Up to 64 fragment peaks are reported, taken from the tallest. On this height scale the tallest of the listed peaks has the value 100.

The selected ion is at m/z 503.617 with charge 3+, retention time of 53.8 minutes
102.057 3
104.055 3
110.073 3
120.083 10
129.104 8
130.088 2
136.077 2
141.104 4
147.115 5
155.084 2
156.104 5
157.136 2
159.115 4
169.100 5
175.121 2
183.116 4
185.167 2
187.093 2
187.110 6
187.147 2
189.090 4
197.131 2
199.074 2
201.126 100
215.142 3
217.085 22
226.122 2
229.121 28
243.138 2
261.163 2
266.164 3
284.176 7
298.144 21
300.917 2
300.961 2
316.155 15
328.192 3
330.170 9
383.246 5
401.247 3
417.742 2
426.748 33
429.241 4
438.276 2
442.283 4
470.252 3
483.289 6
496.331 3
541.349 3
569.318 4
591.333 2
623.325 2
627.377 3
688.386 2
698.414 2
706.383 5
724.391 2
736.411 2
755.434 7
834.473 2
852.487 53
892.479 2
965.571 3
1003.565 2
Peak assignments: 147.115: y(1) +K, 284.176: y(2) +H, 383.246: y(3) +V, 496.331: y(4) +I, 627.377: y(5) +M, 698.414: y(6) +A, 755.434: y(7) +G, 852.487: y(8) +P, 426.748: y(8)^2, 965.571: y(9) +L, 483.289: y(9)^2, 591.333: y(11)^2 +SE, 229.121: b(2) +DI, 328.192: b(3) +V, 129.104: y(1)-H2O, 130.088: y(1)-NH3, 266.164: y(2)-H2O, 201.126: a(2), 155.084: internal-PG, 159.115: internal-VS-CO, 169.100: internal-VS-H2O, 187.110: internal-VS, 189.090: internal-SE-CO, 199.074: internal-SE-H2O, 215.142: internal-EL-CO, 217.085: internal-SE, 226.122: internal-PGA, 243.138: internal-EL, 298.144: internal-VSE-H2O, 316.155: internal-VSE, 330.170: internal-SEL, 429.241: internal-IVSE, 470.252: internal-PGAMI, 569.318: internal-PGAMIV, 102.057: E immonium, 104.055: M immonium, 110.073: H immonium
Peptide candidates: {"DIVSELPGAMIVHK": "99%"}
Molecular formula: C67H113N17O20S; Theoretical neutral mass: 1507.8069 Da; Share of listed intensity explained: 84%; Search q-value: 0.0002; Measured neutral mass: 1507.829 Da; Residues whose order the peaks leave open: D1-I2, S4-E5

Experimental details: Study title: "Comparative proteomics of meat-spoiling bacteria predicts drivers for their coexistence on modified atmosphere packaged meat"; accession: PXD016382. Digest: trypsin. Setup: Q Exactive HF-X, HCD.